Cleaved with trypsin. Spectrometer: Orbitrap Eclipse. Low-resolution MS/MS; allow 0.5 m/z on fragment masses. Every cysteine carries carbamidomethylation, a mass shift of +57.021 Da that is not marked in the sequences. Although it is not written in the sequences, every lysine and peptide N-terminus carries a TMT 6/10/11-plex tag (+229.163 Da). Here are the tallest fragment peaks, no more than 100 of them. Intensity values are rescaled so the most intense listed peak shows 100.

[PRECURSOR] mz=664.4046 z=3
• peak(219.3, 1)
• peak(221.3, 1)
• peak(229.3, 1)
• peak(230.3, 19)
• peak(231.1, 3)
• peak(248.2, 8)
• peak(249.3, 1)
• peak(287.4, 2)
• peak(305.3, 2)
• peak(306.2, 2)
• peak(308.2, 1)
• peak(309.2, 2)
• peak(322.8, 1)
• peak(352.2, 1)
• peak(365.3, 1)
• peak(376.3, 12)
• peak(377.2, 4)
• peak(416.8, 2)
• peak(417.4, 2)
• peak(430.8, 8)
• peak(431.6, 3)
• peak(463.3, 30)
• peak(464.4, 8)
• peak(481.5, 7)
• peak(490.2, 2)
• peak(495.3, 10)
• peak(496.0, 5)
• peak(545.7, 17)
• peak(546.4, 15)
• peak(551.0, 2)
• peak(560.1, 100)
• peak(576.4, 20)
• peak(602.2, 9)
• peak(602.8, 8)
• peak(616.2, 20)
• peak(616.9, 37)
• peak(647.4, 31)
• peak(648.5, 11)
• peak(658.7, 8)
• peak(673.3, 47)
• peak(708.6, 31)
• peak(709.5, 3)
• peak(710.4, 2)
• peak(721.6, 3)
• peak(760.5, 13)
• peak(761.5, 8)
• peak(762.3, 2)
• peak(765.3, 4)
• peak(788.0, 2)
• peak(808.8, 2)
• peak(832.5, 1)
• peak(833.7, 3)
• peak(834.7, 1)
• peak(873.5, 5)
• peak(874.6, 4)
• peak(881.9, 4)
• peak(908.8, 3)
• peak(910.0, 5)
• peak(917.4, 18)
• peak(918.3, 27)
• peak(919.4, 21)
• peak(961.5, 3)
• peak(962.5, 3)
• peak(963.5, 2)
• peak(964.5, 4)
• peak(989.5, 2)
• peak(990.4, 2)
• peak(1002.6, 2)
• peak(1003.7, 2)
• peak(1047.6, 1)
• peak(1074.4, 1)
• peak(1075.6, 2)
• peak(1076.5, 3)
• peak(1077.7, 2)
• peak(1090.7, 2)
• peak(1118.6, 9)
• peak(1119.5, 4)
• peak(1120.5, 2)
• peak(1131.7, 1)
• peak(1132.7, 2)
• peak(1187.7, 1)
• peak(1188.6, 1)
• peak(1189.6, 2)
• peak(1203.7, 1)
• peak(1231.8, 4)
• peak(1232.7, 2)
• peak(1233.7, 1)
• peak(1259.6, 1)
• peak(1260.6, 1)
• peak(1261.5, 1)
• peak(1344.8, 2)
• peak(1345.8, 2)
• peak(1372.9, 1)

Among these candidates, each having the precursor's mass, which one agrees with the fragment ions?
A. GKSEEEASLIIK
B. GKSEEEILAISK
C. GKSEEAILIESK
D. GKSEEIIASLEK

Choice B (GKSEEEILAISK). b and y ions with a match: 15 for A, 23 for B, 12 for C and 10 for D.

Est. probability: 99%
Labelled peaks: {"y(1)": 376.3, "y(1) 13C": 377.2, "b(4)++": 430.8, "y(2)": 463.3, "y(2) 13C": 464.4, "b(5)++": 495.3, "b(6)++": 560.1, "y(3)": 576.4, "b(7)++": 616.2, "y(4)": 647.4, "y(4) 13C": 648.5, "b(8)++": 673.3, "b(9)++": 708.6, "y(5)": 760.5, "b(10)++": 765.3, "y(6)": 873.5, "b(5)": 989.5, "y(7)": 1002.6, "b(6)": 1118.6, "b(6) 13C": 1119.5, "y(8)": 1131.7, "b(7)": 1231.8, "b(7) 13C": 1232.7, "b(8)": 1344.8, "b(8) 13C": 1345.8}